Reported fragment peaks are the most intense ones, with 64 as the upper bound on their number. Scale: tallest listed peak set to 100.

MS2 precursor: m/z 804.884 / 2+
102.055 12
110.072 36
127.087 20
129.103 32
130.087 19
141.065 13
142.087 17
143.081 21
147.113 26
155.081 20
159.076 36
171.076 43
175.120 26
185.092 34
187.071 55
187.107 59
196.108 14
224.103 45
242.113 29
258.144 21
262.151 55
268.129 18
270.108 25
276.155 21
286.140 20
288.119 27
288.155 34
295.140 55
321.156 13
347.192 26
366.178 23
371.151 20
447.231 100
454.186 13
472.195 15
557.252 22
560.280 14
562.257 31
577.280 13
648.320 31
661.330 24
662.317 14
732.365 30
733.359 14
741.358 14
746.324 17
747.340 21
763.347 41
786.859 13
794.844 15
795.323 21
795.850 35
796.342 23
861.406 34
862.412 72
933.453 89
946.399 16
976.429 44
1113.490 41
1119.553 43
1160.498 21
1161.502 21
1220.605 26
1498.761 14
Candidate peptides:
1. GETTTK[Carboxymethyl]AVDAETAEK 75%
2. anything else 25%
Identified fragments:
102.055  imm E
129.103  y1-H2O
130.087  y1-NH3
147.113  y1
159.076  a2
187.071  b2
258.144  y2-H2O
270.108  b3-H2O
276.155  y2
286.140  internal AVD
288.119  b3
347.192  y3
560.280  y10^2
577.280  y5
648.320  y6
661.330  y12^2
746.324  y7-NH3
763.347  y7
862.412  y8
933.453  y9
1119.553  y10
1220.605  y11

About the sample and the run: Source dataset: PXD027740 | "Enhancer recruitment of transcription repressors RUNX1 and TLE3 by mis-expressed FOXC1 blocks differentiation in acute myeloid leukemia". The analysed material came from Homo sapiens. Experimental condition: strain: Fujioka; material: cultured cells, crosslinked nuclear lysate; clinical group: acute myeloid leukemia; treatment: IgG isotype control pull-down; extract: RIME immunoprecipitate. The digest was prepared with trypsin. Precursors were fragmented using HCD; instrument: Q Exactive.